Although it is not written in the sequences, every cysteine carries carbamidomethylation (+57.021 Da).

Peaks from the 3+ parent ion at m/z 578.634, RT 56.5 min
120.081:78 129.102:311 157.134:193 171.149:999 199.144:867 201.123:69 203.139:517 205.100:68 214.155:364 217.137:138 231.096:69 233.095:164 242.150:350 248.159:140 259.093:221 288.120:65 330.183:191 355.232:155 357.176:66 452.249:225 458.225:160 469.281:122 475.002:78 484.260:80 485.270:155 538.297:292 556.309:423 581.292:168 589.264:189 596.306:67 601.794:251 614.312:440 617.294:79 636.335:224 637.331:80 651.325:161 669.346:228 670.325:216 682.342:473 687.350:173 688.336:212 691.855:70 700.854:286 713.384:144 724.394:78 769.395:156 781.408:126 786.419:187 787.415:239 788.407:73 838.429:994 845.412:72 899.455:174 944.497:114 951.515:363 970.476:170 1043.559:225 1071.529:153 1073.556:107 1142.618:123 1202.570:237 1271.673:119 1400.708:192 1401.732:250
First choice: VVMTADAVKQVEEMLA (secure, 99%)
Modifications: none
Molecular formula: C74H128N18O25S2
Intensity explained: 36%
Bonds covered: 10 of 15
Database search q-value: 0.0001
Residues the ladder does not order: T4-D6, K9-Q10, L15-A16
Labelled peaks: 171.15 (a2); 199.14 (b2); 203.14 (y2); 288.12 (internal TAD); 330.18 (b3); 357.18 (internal QVE); 484.26 (b5-H2O); 485.27 (internal KQVE); 617.29 (b6); 636.34 (b12^2); 670.33 (b7-H2O); 688.34 (b7); 691.86 (b13-H2O^2); 700.85 (b13^2); 769.40 (b8-H2O); 787.42 (b8); 1043.56 (b10); 1142.62 (b11); 1271.67 (b12); 1400.71 (b13)

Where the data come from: Sample details: method: data-dependent acquisition. Digestion protease: trypsin. Fragmentation was carried out by HCD.